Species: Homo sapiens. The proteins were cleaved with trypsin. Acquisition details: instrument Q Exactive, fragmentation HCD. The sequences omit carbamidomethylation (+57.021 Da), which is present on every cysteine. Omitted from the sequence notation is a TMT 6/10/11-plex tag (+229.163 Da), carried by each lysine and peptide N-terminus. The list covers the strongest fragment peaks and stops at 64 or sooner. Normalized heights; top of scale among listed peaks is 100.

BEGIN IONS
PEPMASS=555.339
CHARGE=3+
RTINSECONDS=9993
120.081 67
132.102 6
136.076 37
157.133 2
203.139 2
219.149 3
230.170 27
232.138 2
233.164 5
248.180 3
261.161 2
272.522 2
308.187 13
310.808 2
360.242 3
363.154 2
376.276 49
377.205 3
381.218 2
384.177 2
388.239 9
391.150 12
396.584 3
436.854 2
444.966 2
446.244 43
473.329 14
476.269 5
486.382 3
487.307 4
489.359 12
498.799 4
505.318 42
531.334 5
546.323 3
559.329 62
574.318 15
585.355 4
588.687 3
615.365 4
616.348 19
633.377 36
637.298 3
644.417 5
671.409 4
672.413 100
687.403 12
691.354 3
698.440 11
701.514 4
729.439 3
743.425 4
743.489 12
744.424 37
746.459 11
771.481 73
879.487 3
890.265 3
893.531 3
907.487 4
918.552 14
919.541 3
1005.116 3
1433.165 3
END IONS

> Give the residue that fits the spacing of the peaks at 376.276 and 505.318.
The two peaks differ by 129.042; this matches glutamate (E), residue mass 129.043.

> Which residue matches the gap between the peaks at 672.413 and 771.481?
A gap of 99.068 fits valine (V), residue mass 99.068.

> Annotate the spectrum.
376.276 y1 | 505.318 y2 | 633.377 y3 | 746.459 y4 | 893.531 y5 | 446.244 b2 | 559.329 b3 | 672.413 b4 | 771.481 b5 | 918.552 b6 | 487.307 y2-H2O | 615.365 y3-H2O | 616.348 y3-NH3 | 308.187 y3-H2O^2 | 729.439 y4-NH3 | 531.334 a3 | 644.417 a4 | 743.489 a5 | 233.164 internal FL-CO | 261.161 internal FL | 120.081 imm F | 230.170 whole tag

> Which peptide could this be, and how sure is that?
1. TDILVFLQEK, 99%

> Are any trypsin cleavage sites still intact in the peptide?
No missed sites.

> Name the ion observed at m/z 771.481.
m/z 771.481 represents b5, namely the first 5 residues (TDILV), charge 1+.

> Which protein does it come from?
A-kinase anchor protein 13 (AKAP13, Q12802), residues 2256 to 2265.

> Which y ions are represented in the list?
y1, y2, y3, y4 and y5.